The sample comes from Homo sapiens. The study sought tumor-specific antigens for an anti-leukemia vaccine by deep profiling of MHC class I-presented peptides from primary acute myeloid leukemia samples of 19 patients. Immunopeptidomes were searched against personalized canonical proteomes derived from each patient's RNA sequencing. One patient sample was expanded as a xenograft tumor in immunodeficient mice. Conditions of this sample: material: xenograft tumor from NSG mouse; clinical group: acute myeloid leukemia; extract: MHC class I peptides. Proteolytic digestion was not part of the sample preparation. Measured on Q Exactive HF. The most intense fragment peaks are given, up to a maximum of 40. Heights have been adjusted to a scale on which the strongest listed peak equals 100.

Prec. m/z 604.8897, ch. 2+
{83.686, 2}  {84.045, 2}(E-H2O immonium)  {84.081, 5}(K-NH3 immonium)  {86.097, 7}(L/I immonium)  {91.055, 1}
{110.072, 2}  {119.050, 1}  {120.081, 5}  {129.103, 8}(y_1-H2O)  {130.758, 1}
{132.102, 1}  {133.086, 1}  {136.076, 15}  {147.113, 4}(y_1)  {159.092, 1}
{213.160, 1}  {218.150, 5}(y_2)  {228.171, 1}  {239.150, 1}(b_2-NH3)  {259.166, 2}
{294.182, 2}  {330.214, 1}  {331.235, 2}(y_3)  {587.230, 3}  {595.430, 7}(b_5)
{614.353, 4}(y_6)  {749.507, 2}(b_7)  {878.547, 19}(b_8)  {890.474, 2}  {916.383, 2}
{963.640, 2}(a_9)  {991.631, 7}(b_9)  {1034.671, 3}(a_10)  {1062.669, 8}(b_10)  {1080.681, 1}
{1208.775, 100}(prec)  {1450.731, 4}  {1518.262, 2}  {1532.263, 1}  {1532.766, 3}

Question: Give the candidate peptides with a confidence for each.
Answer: VRLLLPGELAK 0.99

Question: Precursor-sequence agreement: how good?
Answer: Calculated m/z: 604.8899; error: -0.3 ppm.

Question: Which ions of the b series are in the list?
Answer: b5, b7, b8, b9 and b10.